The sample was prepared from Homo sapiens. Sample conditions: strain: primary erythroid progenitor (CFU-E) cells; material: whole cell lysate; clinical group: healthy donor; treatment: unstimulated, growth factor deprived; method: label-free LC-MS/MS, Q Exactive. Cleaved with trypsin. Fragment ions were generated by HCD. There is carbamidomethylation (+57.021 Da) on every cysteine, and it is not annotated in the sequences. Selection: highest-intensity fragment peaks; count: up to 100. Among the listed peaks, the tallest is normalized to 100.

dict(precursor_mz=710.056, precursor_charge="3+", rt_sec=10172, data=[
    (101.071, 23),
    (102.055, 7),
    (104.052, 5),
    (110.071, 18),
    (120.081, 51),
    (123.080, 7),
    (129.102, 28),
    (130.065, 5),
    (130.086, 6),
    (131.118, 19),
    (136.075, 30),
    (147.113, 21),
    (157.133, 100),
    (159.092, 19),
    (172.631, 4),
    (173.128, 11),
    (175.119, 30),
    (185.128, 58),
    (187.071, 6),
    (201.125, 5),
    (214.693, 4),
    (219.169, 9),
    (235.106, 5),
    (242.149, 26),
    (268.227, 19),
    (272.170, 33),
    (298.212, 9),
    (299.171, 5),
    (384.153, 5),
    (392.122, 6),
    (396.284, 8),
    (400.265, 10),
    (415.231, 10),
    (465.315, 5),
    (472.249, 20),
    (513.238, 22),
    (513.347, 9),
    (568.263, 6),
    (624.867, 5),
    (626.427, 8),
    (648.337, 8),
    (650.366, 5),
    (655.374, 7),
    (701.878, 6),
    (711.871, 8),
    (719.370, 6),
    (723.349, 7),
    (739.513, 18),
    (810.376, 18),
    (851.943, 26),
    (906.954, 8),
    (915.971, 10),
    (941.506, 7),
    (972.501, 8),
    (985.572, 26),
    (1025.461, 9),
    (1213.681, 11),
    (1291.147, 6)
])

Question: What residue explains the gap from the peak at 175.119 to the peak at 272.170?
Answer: Spacing 97.051 -> proline (P), residue mass 97.053.

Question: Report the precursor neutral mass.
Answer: The neutral mass is 2127.146 Da, from (m/z − 1.00728) × 3.

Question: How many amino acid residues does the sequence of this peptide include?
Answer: It contains 18 residues.

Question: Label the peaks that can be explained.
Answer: y1 at 175.119 | y2 at 272.170 | y3 at 400.265 | y4 at 513.347 | y5 at 626.427 | y6 at 739.513 | y8 at 985.572 | y10 at 1213.681 | y14(2+) at 851.943 | y15(2+) at 915.971 | y16(2+) at 972.501 | b2 at 185.128 | b3 at 298.212 | y15-H2O(2+) at 906.954 | a2 at 157.133 | LQ internal at 242.149 | imm(Q) at 101.071 | imm(E) at 102.055 | imm(M) at 104.052 | imm(W) at 159.092

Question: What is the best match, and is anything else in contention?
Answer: AILQN[+0.9840]SWTEVMDLILKPR
How sure: fairly high

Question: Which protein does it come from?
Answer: Pseudouridylate synthase 7 homolog (PUS7, Q96PZ0), residues 393 to 410.

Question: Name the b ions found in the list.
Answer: b2 and b3.

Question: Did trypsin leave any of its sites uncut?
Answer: The peptide contains none.